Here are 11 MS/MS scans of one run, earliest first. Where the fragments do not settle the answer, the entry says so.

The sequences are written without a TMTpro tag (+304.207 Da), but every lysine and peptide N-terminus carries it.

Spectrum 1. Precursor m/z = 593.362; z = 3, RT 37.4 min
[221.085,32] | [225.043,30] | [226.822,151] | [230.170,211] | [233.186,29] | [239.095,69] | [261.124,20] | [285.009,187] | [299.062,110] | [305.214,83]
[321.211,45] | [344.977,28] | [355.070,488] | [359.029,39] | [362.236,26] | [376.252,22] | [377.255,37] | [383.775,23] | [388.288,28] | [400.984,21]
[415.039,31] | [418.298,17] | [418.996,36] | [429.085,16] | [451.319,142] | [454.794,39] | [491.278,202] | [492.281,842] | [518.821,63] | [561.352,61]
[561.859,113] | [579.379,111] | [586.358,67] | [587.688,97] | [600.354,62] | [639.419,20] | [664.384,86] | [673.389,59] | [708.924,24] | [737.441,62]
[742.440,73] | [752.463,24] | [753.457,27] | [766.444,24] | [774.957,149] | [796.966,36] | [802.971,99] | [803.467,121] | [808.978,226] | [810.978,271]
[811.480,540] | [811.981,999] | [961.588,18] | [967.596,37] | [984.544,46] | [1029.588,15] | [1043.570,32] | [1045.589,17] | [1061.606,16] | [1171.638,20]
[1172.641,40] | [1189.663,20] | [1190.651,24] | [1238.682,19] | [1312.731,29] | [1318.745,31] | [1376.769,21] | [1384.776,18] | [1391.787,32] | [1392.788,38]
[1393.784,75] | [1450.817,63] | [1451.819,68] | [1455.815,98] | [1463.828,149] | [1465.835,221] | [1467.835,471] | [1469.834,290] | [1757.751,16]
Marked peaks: y1 at 451.319; y2 at 579.379; y3 at 742.440; y5 at 984.544; y6 2+ at 708.924; b1 at 362.236; b3 2+ at 454.794; b4 2+ at 518.821; b5 2+ at 600.354; b6 2+ at 664.384; p-NH3 3+ at 587.688; cleaved tag at 305.214
Interpretation: GKNQYQK - probable
Modifications: only the fixed ones | Calculated monoisotopic mass: 1777.0668 Da

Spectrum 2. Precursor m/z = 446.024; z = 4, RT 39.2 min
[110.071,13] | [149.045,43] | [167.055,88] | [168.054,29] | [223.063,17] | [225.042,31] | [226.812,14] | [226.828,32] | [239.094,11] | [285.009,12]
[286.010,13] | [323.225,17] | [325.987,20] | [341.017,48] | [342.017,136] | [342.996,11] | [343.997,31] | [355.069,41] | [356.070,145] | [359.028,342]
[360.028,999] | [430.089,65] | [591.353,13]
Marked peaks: b3 at 591.353
Interpretation: TQGVELEIRK - possible

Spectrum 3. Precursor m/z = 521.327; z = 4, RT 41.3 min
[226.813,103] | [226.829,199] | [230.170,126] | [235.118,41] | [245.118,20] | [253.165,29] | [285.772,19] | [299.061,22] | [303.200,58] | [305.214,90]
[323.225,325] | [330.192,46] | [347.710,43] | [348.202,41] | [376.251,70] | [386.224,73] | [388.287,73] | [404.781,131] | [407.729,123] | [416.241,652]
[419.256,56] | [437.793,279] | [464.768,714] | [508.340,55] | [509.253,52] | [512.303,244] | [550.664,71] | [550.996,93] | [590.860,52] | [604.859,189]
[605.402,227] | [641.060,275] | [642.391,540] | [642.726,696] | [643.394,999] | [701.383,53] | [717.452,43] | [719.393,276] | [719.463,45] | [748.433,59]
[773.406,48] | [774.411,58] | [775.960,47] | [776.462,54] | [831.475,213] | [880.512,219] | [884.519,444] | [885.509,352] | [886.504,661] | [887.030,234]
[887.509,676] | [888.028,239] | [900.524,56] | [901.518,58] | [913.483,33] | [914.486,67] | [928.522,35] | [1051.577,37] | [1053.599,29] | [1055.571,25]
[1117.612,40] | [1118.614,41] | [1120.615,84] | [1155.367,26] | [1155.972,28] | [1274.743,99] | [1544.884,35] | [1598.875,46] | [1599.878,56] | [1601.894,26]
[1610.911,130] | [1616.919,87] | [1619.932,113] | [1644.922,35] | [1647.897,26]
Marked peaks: y2 at 508.340; y3 at 605.402; y3 2+ at 303.200; y5 2+ at 437.793; y9 at 1274.743; b1 at 376.251; b2 2+ at 404.781; b6 2+ at 604.859; cleaved tag at 305.214
Interpretation: AKPSSEIRPGK - probable
Modifications: only the fixed ones | Calculated monoisotopic mass: 2081.2779 Da

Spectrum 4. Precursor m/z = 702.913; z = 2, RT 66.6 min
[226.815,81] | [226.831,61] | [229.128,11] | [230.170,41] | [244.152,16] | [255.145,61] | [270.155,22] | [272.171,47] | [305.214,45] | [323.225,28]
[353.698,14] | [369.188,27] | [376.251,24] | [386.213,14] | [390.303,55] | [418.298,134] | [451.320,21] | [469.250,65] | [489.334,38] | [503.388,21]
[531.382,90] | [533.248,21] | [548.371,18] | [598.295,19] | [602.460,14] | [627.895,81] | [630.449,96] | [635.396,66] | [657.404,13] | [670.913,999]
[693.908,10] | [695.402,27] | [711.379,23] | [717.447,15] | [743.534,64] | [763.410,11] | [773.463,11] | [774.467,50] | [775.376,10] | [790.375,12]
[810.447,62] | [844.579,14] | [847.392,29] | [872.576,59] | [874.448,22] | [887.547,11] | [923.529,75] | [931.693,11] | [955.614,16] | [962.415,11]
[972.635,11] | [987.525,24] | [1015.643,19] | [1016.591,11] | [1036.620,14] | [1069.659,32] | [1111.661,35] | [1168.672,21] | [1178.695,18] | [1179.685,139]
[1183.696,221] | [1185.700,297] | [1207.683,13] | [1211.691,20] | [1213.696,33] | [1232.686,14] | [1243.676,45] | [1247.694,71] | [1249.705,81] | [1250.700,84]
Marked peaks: y2 at 272.171; y3 at 386.213; y4 at 533.248; y6 at 775.376; y7 at 874.448; y8 at 987.525; b1 at 418.298; b2 at 531.382; b3 at 630.449; b4 at 743.534; b5 at 872.576; y2-NH3 at 255.145; y3-NH3 at 369.188; y4-CH4SO at 469.250; y5-CH4SO at 598.295; y6-CH4SO at 711.379; y7-CH4SO at 810.447; y8-CH4SO at 923.529; b6-CH4SO at 955.614; b7-CH4SO at 1069.659; a1 at 390.303; a2 at 503.388; a3 at 602.460; a5 at 844.579; p-CH4SO 2+ at 670.913; p-H2O 2+ at 693.908; cleaved tag at 305.214
Interpretation: LIVIEM(ox)NPR - confident
Modifications: oxidation on M6 | Calculated monoisotopic mass: 1403.8131 Da
Another precursor seems to contribute: ALIDGIEEDGAQEEASR, 3+, precursor 703.02. Ions: b2 at 489.334; b4 at 717.447; b5 at 774.467; y8 at 847.392; b6 at 887.547; y9 at 962.415; b7 at 1016.591

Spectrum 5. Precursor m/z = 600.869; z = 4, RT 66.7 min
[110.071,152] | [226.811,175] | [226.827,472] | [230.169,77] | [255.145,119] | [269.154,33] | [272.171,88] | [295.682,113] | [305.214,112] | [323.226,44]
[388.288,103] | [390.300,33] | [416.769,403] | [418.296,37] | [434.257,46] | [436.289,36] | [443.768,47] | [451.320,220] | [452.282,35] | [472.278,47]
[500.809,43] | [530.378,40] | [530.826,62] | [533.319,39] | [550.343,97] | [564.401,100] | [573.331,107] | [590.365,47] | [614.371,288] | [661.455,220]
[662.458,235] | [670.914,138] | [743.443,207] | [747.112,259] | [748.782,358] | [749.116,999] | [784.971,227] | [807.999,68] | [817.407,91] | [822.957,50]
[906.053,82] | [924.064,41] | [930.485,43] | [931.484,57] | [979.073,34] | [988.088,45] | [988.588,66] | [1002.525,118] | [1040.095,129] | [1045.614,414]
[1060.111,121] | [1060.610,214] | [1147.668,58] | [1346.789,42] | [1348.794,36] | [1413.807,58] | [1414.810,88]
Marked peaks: y2 at 272.171; y4 2+ at 416.769; y6 2+ at 530.826; y11 2+ at 807.999; y13 2+ at 906.053; b1 at 434.257; b2 2+ at 295.682; b6 2+ at 500.809; b7 2+ at 550.343; b8 2+ at 614.371; b9 2+ at 670.914; b11 2+ at 784.971; y2-NH3 at 255.145; b2-NH3 at 573.331; cleaved tag at 305.214
Interpretation: ERPVLTVQLLDKQPR - confident
Modifications: only the fixed ones | Calculated monoisotopic mass: 2399.4510 Da

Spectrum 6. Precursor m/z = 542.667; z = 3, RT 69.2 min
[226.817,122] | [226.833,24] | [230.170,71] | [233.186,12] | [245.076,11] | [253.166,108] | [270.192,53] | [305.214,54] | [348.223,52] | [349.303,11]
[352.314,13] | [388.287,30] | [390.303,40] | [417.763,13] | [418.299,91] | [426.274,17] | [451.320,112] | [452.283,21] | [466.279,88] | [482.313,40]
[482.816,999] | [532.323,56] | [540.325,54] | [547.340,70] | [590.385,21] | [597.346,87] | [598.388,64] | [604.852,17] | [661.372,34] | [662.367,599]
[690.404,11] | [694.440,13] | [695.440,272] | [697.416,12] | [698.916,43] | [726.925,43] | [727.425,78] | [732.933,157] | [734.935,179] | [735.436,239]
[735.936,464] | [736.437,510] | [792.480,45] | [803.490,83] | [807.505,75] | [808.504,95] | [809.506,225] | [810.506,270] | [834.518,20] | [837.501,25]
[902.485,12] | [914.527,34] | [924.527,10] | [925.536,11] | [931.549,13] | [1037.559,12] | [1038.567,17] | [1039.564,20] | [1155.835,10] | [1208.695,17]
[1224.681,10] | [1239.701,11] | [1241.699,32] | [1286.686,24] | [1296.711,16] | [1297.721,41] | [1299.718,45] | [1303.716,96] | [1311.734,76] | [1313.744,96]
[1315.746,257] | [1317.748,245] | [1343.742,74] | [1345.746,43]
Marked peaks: y1 at 451.320; y2 at 598.388; y3 at 695.440; y3 2+ at 348.223; y4 2+ at 426.274; y5 2+ at 482.816; y6 2+ at 540.325; y7 at 1208.695; y7 2+ at 604.852; b1 at 418.299; b2 at 547.340; b3 at 662.367; b5 at 931.549; b5 2+ at 466.279; y4-NH3 at 834.518; y4-NH3 2+ at 417.763; b5-NH3 at 914.527; a1 at 390.303; cleaved tag at 305.214
Interpretation: IEDLRPFK - confident
Modifications: only the fixed ones | Calculated monoisotopic mass: 1624.9798 Da

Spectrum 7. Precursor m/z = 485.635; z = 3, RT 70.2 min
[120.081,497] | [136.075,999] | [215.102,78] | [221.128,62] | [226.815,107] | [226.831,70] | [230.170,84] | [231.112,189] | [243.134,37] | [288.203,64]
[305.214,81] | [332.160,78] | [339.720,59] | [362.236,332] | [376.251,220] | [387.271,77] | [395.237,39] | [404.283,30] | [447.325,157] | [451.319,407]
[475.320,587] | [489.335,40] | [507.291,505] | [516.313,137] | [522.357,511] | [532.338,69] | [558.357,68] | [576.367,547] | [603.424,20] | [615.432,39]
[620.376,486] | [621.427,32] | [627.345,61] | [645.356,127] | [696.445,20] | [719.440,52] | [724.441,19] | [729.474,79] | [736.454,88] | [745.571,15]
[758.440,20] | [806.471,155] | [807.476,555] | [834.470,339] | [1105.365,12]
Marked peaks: y1 at 451.319; y2 at 522.357; y3 at 621.427; y4 at 736.454; b1 at 376.251; b2 at 507.291; b3 at 620.376; b4 at 719.440; b5 at 834.470; a5 at 806.471; cleaved tag at 305.214
Interpretation: AMLVDVAK - confident
Modifications: only the fixed ones | Calculated monoisotopic mass: 1453.8824 Da

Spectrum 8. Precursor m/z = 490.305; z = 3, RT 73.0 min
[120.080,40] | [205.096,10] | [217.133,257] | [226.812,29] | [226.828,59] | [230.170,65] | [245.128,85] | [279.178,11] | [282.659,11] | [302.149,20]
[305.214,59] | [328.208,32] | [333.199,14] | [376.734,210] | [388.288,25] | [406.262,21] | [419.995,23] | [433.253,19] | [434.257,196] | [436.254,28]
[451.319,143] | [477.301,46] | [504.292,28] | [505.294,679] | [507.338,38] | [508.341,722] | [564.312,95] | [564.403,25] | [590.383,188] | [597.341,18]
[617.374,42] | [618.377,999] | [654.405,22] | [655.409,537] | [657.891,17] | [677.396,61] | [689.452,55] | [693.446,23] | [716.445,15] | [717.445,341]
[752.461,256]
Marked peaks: y1 at 451.319; y2 at 508.341; y3 at 655.409; y3 2+ at 328.208; y4 at 752.461; y4 2+ at 376.734; b1 at 434.257; b2 at 505.294; b3 at 618.377; b4 at 717.445; a1 at 406.262; a2 at 477.301; a3 at 590.383; a4 at 689.452; internal-FG at 205.096; internal-PF-CO at 217.133; internal-PF at 245.128; internal-PFG at 302.149; immonium F at 120.080; cleaved tag at 305.214
Interpretation: EALVPFGK - confident
Modifications: only the fixed ones | Calculated monoisotopic mass: 1467.8946 Da

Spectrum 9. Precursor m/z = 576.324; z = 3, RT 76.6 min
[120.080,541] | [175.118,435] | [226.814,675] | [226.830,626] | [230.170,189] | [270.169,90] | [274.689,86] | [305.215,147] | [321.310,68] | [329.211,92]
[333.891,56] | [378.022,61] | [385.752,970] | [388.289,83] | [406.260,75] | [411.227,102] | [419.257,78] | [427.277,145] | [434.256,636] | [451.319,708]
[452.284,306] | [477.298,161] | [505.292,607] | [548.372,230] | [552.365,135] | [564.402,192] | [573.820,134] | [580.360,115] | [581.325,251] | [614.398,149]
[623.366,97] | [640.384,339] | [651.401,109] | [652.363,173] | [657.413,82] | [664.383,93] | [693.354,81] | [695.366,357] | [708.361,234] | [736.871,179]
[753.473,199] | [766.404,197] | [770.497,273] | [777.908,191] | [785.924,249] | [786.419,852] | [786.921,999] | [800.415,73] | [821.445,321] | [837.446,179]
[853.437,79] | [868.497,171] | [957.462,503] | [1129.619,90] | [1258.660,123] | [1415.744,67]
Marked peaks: y1 at 175.118; y5 at 657.413; y5 2+ at 329.211; y6 at 770.497; y6 2+ at 385.752; y9 2+ at 573.820; b1 at 452.284; b2 at 581.325; b3 at 695.366; b5 at 957.462; y3-NH3 at 427.277; y5-NH3 at 640.384; y6-NH3 at 753.473; y7-NH3 at 868.497; y7-H2O 2+ at 434.256; y10-NH3 at 1258.660; immonium F at 120.080; cleaved tag at 305.215
Interpretation: FENFDINVLRR - confident
Modifications: only the fixed ones | Calculated monoisotopic mass: 1725.9487 Da

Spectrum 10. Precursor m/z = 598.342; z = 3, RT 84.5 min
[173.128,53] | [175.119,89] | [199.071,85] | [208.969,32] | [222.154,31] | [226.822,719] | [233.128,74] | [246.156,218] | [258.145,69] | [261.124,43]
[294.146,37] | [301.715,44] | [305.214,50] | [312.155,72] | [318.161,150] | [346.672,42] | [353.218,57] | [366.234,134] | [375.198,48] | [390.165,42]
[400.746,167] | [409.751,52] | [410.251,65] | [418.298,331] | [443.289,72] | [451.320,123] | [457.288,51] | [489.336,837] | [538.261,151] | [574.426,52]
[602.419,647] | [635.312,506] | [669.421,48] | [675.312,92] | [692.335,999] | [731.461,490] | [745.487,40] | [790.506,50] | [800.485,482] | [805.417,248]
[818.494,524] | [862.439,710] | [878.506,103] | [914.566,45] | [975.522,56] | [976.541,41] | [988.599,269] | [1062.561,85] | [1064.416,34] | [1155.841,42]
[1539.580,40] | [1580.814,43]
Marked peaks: y1 at 175.119; y2 at 246.156; y3 at 375.198; y4 at 538.261; y5 at 635.312; y5 2+ at 318.161; y6 at 692.335; y6 2+ at 346.672; y7 at 805.417; y8 at 862.439; y9 at 975.522; y10 at 1062.561; b1 at 418.298; b2 at 489.336; b3 at 602.419; b4 at 731.461; b5 at 818.494; b7 at 988.599; y4-NH3 2+ at 261.124; y6-NH3 at 675.312; b5-H2O at 800.485; a3 at 574.426; internal-SLG at 258.145; internal-PYE at 390.165; cleaved tag at 305.214
Interpretation: LALESLGLGPYEAR - confident
Modifications: only the fixed ones | Calculated monoisotopic mass: 1792.0055 Da

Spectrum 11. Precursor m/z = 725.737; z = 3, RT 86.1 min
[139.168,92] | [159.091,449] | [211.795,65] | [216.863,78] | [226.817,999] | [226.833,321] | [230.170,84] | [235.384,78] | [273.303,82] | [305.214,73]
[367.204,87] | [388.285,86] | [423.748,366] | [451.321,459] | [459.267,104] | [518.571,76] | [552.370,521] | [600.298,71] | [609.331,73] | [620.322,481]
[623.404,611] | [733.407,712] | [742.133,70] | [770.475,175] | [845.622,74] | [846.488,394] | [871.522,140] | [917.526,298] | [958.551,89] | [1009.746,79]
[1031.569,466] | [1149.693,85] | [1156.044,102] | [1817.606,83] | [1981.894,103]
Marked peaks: y1 at 451.321; y2 at 552.370; y3 at 623.404; y4 at 770.475; y5 at 871.522; y6 at 958.551; b3 at 620.322; b4 at 733.407; b5 at 846.488; b6 at 917.526; b7 at 1031.569; immonium W at 159.091; cleaved tag at 305.214
Interpretation: GEEILANWSTFATK - confident
Modifications: only the fixed ones | Calculated monoisotopic mass: 2174.1869 Da

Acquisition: Enzyme: trypsin. Data were collected on Orbitrap Fusion Lumos.